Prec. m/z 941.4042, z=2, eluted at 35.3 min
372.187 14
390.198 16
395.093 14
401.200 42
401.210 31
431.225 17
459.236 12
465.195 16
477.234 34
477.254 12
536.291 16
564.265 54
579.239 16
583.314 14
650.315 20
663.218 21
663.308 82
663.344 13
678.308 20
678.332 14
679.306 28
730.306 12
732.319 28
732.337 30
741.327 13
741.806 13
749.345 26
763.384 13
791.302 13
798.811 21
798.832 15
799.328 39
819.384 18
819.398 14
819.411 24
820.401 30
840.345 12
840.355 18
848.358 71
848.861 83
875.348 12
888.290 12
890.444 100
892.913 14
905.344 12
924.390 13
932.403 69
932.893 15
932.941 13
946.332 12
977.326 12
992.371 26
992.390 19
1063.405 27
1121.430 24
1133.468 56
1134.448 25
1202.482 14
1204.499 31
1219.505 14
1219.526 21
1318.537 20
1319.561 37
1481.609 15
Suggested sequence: SVVDYNAY(+79.97)AGVWSQDK
Confidence: 99%
Competing matches: n/a
Mods: phosphorylation on Y8
Calculated monoisotopic mass: 1880.7982 Da
Intensity explained: 56%
Cleavages seen: 11 of 15
From protein: YTH domain-containing family protein 3 (YTHDF3, Q7Z739)
Position in protein: 481-496
Residues whose order the peaks leave open: S1-V2, G10-V11, Q14-K16
Assignments:
890.444 y8
848.861 y14++ isotope
663.308 y5
848.358 y14++
932.403 p-H2O++
1133.468 y9
564.265 b5
401.200 b4
477.234 y4
1204.499 y10
732.319 b7-NH3
1063.405 b9
992.371 b8
749.345 b7
1318.537 y11
678.308 b6
650.315 a6
390.198 y3
798.832 y13++
1481.609 y12
932.893 p-NH3++
372.187 y3-H2O
1219.505 b11
1202.482 b11-NH3
819.398 y7

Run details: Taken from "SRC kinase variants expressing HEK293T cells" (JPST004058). The sample under study is from Homo sapiens. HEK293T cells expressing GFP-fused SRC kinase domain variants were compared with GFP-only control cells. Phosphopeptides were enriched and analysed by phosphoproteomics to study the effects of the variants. The sample: strain: HEK293T; material: cell lysate; extract: TiO2 phosphopeptide enrichment. Digestion enzyme: trypsin.